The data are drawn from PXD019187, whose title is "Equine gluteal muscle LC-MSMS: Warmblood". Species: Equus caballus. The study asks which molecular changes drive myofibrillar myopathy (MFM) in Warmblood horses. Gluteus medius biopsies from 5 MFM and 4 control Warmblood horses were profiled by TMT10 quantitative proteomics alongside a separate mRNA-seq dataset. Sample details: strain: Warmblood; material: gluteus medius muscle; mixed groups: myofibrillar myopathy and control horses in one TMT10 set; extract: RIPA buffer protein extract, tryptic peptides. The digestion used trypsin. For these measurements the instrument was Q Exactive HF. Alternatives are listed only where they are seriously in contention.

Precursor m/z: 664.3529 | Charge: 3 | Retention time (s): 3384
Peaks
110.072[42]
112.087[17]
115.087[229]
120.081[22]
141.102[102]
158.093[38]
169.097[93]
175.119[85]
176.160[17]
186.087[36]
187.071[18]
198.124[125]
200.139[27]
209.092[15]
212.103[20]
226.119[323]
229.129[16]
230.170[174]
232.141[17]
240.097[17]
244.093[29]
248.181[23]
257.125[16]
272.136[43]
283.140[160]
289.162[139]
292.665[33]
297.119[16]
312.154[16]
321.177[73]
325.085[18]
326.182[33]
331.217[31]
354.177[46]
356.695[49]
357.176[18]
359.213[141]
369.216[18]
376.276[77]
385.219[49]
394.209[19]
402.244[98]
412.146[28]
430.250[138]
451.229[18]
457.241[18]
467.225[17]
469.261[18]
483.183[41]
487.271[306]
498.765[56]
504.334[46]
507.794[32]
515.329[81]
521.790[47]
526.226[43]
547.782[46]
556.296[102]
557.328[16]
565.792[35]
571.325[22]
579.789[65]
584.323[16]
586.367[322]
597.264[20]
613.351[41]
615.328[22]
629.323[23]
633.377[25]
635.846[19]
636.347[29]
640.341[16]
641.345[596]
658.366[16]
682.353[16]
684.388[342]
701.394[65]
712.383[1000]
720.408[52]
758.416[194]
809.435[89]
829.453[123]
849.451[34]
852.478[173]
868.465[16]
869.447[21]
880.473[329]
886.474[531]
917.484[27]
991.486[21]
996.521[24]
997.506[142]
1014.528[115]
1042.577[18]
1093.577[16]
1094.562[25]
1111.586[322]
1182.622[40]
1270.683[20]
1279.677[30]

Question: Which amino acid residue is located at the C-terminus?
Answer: R = arginine.

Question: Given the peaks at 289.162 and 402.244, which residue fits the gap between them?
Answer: Peak-to-peak difference 113.082; matches leucine or isoleucine (L/I), residue mass 113.084.

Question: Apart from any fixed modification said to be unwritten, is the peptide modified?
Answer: Yes, modified as follows: a TMT 6/10/11-plex tag on the N-terminus.

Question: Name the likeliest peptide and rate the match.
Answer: [+229.1629]-EAGPGAPAPQGAGDALLGGR
How sure: confident

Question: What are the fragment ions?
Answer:
| m/z | ion |
|---|---|
| 112.09 | imm(R-NH3) |
| 141.10 | AP-CO internal |
| 158.09 | y1-NH3 |
| 169.10 | AP internal |
| 175.12 | y1 |
| 186.09 | QG internal |
| 187.07 | DA internal |
| 198.12 | PQ-CO internal |
| 212.10 | GPG internal |
| 226.12 | PQ internal |
| 230.17 | cleaved tag |
| 232.14 | y2 |
| 244.09 | AGD internal |
| 257.13 | QGA internal |
| 272.14 | y3-NH3 |
| 283.14 | PQG internal |
| 289.16 | y3 |
| 331.22 | a1 |
| 354.18 | APQG internal |
| 357.18 | GDAL internal |
| 359.21 | b1 |
| 385.22 | y4-NH3 |
| 394.21 | PAPQ internal |
| 402.24 | y4 |
| 430.25 | b2 |
| 451.23 | PAPQG internal |
| 469.26 | b3-H2O |
| 487.27 | b3 |
| 498.77 | y11-H2O^2 |
| 515.33 | y5 |
| 526.23 | PQGAGD internal |
| 547.78 | y12-NH3^2 |
| 556.30 | y12^2 |
| 584.32 | b4 |
| 586.37 | y6 |
| 613.35 | a5 |
| 640.34 | y14^2 |
| 641.35 | b5 |
| 684.39 | a6 |
| 701.39 | y7 |
| 712.38 | b6 |
| 758.42 | y8 |
| 809.44 | b7 |
| 829.45 | y9 |
| 852.48 | a8 |
| 868.47 | y10-H2O |
| 869.45 | y10-NH3 |
| 880.47 | b8 |
| 886.47 | y10 |
| 996.52 | y11-H2O |
| 997.51 | y11-NH3 |
| 1014.53 | y11 |
| 1093.58 | y12-H2O |
| 1094.56 | y12-NH3 |
| 1111.59 | y12 |
| 1182.62 | y13 |
| 1279.68 | y14 |

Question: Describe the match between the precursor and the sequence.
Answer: The m/z calculates to 664.3551, so the error is -3.3 ppm.